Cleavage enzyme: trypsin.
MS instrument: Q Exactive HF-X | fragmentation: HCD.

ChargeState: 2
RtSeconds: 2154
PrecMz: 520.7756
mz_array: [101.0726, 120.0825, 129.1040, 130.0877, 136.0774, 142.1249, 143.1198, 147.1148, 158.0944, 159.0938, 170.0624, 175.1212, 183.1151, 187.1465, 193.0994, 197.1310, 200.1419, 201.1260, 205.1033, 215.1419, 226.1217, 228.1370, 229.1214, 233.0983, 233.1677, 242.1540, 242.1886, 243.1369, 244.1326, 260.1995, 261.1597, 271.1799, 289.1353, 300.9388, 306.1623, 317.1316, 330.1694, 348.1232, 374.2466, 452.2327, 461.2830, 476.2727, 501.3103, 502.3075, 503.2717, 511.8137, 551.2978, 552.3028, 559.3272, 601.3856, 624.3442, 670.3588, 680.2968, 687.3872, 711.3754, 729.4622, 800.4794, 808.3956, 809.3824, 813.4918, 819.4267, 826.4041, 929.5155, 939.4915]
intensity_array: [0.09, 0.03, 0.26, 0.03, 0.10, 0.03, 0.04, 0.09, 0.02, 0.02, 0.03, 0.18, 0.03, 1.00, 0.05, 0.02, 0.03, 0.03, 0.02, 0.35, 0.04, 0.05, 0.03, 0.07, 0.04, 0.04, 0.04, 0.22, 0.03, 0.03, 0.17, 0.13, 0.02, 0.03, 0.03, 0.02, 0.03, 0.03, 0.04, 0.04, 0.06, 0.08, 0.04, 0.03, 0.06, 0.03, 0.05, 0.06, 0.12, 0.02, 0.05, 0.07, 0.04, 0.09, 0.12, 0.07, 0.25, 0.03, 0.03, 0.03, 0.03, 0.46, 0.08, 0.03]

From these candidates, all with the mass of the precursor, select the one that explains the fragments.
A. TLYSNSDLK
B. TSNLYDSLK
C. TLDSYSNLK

It is C, TLDSYSNLK.

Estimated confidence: 0.99
Assigned peaks: 147.1148 y_1 | 260.1995 y_2 | 374.2466 y_3 | 461.2830 y_4 | 624.3442 y_5 | 711.3754 y_6 | 826.4041 y_7 | 939.4915 y_8 | 215.1419 b_2 | 330.1694 b_3 | 129.1040 y_1-H2O | 130.0877 y_1-NH3 | 242.1886 y_2-H2O | 808.3956 y_7-H2O | 809.3824 y_7-NH3 | 197.1310 b_2-H2O | 187.1465 a_2 | 200.1419 internal NL-CO | 201.1260 internal LD-CO | 228.1370 internal NL | 229.1214 internal LD | 136.0774 imm. Y